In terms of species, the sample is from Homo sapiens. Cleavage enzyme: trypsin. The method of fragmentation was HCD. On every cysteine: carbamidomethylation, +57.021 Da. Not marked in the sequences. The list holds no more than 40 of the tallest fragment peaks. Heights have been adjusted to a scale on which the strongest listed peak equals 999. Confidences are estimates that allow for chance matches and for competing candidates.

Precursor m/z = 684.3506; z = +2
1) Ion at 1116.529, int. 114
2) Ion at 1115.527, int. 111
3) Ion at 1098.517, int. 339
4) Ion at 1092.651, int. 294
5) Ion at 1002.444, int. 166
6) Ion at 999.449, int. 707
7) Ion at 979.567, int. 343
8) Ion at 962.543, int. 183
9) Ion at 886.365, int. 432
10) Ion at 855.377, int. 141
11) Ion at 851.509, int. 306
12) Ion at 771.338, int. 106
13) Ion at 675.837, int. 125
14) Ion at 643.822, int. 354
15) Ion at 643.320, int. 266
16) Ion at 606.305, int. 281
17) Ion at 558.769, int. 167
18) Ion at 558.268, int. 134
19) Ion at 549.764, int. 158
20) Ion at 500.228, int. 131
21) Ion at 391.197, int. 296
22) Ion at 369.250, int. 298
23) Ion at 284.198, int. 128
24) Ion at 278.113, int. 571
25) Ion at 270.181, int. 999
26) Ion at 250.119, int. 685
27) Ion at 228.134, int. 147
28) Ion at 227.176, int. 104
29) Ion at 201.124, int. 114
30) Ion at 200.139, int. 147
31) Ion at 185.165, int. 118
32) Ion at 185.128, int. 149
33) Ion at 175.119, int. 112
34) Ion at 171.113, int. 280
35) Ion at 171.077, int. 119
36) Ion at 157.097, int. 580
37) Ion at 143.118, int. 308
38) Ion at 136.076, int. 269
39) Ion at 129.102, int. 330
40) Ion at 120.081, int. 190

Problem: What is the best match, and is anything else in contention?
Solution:
1. (+43.01)-ILVLDDTNHER [high, 99%]

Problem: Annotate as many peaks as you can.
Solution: {"175.12": "y1", "771.34": "y6", "886.37": "y7", "999.45": "y8", "500.23": "y8++", "1098.52": "y9", "549.76": "y9++", "606.31": "y10++", "157.10": "b1", "270.18": "b2", "369.25": "b3", "129.10": "a1", "675.84": "prec-NH3++"}

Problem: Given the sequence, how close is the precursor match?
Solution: A theoretical m/z of 684.3493 puts the error at +1.9 ppm.

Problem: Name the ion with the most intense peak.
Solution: At m/z 270.181: b2, corresponding to the first 2 residues (IL), charge 1+.

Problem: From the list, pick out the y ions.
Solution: y1, y6, y7, y8, y9 and y10.